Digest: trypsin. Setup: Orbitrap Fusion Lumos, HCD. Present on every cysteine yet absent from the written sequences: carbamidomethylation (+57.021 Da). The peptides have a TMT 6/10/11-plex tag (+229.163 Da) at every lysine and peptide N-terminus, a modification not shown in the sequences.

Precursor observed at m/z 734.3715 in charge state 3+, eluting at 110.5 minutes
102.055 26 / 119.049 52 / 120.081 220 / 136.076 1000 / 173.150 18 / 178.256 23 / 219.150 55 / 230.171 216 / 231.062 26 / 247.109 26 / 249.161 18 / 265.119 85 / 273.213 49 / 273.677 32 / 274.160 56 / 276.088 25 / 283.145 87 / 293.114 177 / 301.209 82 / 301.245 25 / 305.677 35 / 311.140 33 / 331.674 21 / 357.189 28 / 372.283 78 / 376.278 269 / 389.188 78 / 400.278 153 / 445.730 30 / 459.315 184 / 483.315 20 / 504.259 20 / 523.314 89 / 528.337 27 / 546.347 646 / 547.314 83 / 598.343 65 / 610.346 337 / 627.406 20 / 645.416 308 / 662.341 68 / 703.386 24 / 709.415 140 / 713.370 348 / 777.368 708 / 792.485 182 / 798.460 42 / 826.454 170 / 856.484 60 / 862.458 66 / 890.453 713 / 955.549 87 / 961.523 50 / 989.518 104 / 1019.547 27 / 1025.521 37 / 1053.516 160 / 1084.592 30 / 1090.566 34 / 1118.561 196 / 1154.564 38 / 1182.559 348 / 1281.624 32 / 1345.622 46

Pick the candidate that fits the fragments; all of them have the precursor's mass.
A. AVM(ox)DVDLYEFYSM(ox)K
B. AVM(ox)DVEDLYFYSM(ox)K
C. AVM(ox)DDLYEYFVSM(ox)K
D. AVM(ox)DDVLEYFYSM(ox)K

C

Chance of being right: 99%
Peak labels: 102.055 (E immonium); 120.081 (F immonium); 136.076 (Y immonium); 230.171 (tag ion); 231.062 (internal DD); 265.119 (internal YE-CO); 273.213 (a1); 273.677 (y3-CH4SO++); 283.145 (internal YF-CO); 293.114 (internal YE); 301.209 (b1); 305.677 (y3++); 311.140 (internal YF); 372.283 (a2); 376.278 (y1); 400.278 (b2); 459.315 (y2-CH4SO); 483.315 (b3-CH4SO); 523.314 (y2); 546.347 (y3-CH4SO); 547.314 (b3); 598.343 (b4-CH4SO); 610.346 (y3); 645.416 (y4-CH4SO); 662.341 (b4); 709.415 (y4); 713.370 (b5-CH4SO); 777.368 (b5); 792.485 (y5-CH4SO); 826.454 (b6-CH4SO); 856.484 (y5); 862.458 (a6); 890.453 (b6); 955.549 (y6-CH4SO); 989.518 (b7-CH4SO); 1019.547 (y6); 1025.521 (a7); 1053.516 (b7); 1084.592 (y7-CH4SO); 1118.561 (b8-CH4SO); 1154.564 (a8); 1182.559 (b8); 1281.624 (b9-CH4SO); 1345.622 (b9)